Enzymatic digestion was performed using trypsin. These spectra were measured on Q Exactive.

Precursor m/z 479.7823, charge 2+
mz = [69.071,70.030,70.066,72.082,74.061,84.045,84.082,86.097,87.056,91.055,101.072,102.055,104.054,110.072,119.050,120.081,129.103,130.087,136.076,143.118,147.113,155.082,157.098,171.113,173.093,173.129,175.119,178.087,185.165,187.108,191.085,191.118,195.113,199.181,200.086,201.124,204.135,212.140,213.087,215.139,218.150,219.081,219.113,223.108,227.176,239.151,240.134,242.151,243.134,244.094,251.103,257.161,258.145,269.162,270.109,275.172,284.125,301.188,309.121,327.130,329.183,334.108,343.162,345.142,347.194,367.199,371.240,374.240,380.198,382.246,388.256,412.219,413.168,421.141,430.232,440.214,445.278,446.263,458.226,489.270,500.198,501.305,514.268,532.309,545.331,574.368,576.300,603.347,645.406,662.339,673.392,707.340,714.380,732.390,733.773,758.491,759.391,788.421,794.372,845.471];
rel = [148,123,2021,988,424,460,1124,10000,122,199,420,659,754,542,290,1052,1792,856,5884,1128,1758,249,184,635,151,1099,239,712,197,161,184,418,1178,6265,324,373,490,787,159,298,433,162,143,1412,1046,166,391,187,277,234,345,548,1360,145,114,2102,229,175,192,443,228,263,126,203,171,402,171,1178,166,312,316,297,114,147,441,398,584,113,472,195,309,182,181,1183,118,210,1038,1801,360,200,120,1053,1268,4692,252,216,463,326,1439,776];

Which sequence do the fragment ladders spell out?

Precursor neutral mass is 957.550 Da (m/z 479.7823, charge state 2+).

Take water plus a proton (19.018) as the start and read the y series from the C-terminus:
y1 147.113: +128.095 = K
y2 275.172: +128.059 = Q
y3 388.256: +113.084 = L/I
y4 445.278: +57.022 = G
y5 532.309: +87.031 = S
y6 603.347: +71.038 = A
y7 732.390: +129.043 = E
y8 845.471: +113.081 = L/I
Subtract the last y ion from the whole peptide (MH+): 113.09 = L/I

Match = LIEASGLQK, mass (calc.) = 957.549 Da. The steps do not tell L from I, so the letters chosen there are not shown by the ladders.

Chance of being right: 0.99
Peaks accounted for: y1 147.11 | y2 275.17 | y3 388.26 | y4 445.28 | y5 532.31 | y6 603.35 | y7 732.39 | y8 845.47 | b2 227.18 | y1-H2O 129.10 | y1-NH3 130.09 | y2-H2O 257.16 | y2-NH3 258.15 | y7-H2O 714.38 | a2 199.18 | internal-GL-CO 143.12 | internal-GL 171.11 | internal-IE-CO 215.14 | internal-LQ 242.15 | internal-IE 243.13 | internal-ASGL 329.18 | internal-EASG 345.14 | E-H2O immonium 84.05 | K-NH3 immonium 84.08 | L/I immonium 86.10 | Q immonium 101.07 | E immonium 102.06
Probably co-isolated: YSMSDVGAK, charge 2, m/z 479.22; its peaks: y2 218.15 | b2 251.10 | y4 374.24 | y5 489.27 | y6 576.30 | y7 707.34 | y8 794.37